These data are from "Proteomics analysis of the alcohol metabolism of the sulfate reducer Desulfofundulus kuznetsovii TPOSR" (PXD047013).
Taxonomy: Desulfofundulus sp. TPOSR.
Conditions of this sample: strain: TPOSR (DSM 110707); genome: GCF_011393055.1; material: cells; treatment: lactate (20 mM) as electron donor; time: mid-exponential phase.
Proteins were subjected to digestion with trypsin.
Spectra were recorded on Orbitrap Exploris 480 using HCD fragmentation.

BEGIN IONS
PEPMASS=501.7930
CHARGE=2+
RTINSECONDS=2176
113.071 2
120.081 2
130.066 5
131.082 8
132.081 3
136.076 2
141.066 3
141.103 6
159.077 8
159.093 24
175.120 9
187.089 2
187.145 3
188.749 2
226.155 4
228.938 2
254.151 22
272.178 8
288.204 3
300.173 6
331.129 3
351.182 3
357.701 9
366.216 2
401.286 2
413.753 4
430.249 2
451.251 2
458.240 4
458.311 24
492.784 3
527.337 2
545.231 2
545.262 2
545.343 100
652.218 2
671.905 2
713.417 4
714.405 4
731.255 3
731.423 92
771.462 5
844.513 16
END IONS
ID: GTLWSGILR
How sure: high, 99%
Other possibilities: none in contention
Chemical formula: C46H75N13O12 | Calculated monoisotopic mass: 1001.5658 Da | Mass error: +5.6 ppm | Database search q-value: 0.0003 | Protein match: Selenocysteine-specific elongation factor (SAMN02745219_02517, A0A1M6J5V9) | Measured neutral mass: 1001.571 Da | Specificity: one end was not made by the enzyme | Order not shown by the fragments: G1-T2
Identified fragments: 175.120: y1, 288.204: y2, 401.286: y3, 458.311: y4, 545.343: y5, 731.423: y6, 366.216: y6(2+), 844.513: y7, 159.077: b2, 458.240: b4, 527.337: y5-18, 713.417: y6-18, 714.405: y6-17, 357.701: y6-17(2+), 413.753: y7-18(2+), 141.066: b2-18, 254.151: b3-18, 131.082: a2, 430.249: a4, 492.784: precursor-18(2+), 272.178: int(LW-28), 300.173: int(LW), 159.093: imm(W)